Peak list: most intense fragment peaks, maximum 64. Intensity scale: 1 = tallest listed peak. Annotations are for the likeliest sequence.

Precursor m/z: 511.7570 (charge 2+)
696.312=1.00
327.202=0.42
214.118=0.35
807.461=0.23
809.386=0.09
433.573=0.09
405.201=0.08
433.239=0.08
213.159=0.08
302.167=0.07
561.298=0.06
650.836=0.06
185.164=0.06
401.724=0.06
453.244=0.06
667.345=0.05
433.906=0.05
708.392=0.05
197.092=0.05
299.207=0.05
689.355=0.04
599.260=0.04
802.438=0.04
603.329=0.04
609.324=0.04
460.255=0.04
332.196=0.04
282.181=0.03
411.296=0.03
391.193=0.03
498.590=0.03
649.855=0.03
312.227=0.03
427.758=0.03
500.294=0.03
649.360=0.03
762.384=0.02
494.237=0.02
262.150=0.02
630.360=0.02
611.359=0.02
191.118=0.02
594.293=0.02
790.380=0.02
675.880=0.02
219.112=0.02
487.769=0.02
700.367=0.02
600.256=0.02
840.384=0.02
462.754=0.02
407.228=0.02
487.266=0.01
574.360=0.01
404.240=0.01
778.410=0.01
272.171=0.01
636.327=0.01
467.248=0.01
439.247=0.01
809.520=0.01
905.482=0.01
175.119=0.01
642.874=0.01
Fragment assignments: y1 = 175.119, b2-NH3 = 197.092, b2 = 214.118, a3 = 299.207, b3 = 327.202, y7++ = 405.201, b4-NH3 = 407.228, y5 = 599.260, y6 = 696.312
Possible peptides:
- VNIPSFSCR (95%)
Calculated monoisotopic mass: 1021.5015 Da | Precursor error: -2.0 ppm | Matched intensity: 50% | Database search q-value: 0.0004 | Precursor neutral mass: 1021.499 Da | Order not shown by the fragments: V1-N2, S5-C8

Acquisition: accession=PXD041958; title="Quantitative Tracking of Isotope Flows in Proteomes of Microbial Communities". Recorded for this sample: organism: acid mine drainage microbial community; material: biofilm; time: time point 0; setting: laboratory bioreactor, 40 °C, aerobic. The protease used was trypsin. How were the spectra acquired? On LTQ Orbitrap Velos, using CID.